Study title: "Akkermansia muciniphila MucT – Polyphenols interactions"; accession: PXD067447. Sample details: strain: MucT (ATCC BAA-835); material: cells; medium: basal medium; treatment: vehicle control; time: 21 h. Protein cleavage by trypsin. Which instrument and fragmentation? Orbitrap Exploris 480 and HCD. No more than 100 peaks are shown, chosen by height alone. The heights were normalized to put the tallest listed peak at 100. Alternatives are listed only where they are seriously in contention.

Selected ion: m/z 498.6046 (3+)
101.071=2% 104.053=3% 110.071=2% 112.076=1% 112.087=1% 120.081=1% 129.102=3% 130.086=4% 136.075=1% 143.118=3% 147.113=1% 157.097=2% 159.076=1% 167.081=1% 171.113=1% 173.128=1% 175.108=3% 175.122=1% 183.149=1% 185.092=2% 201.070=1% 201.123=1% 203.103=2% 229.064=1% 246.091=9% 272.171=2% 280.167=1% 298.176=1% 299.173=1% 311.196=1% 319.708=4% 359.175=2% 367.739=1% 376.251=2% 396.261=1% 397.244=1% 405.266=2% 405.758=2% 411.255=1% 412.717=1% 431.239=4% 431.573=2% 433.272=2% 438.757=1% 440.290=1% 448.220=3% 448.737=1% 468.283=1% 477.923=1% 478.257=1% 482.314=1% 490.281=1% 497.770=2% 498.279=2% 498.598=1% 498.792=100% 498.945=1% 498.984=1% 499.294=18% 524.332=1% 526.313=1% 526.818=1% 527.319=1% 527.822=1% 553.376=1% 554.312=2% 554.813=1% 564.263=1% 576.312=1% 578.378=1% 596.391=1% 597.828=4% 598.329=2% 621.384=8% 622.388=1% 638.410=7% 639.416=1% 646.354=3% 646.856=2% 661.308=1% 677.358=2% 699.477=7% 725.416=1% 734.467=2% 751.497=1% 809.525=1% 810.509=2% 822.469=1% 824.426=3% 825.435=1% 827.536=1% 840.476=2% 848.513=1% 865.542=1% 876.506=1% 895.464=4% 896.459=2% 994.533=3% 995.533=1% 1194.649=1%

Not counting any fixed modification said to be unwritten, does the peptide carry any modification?
None to report.

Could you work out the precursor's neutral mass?
1492.792 Da, which is the difference m/z − 1.00728 multiplied by 3.

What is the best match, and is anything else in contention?
TTPSIVAFTKSGER - 99%

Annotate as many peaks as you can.
175.122,y1 +R
448.220,y4 +SGE
576.312,y5 +K
677.358,y6 +T
824.426,y7 +F
412.717,y7(2+)
895.464,y8 +A
994.533,y9 +V
554.312,y10(2+) +I
1194.649,y11 +S
597.828,y11(2+)
646.354,y12(2+) +P
431.239,y12(3+)
203.103,b2 +TT
185.092,b2-18
175.108,a2
280.167,int PSI-18
298.176,int PSI
397.244,int PSIV
468.283,int PSIVA
112.087,imm. R-17
120.081,imm. F
431.573,y12(3+) M+1
554.813,y10(2+) M+1
598.329,y11(2+) M+1
646.856,y12(2+) M+1
825.435,y7 M+1
896.459,y8 M+1
995.533,y9 M+1
Another precursor seems to contribute: MNLPIRPR (2+), giving b2 246.091, y2 272.171, b3 359.175, y5 638.410, b6 725.416, y6 751.497, b7 822.469, y7 865.542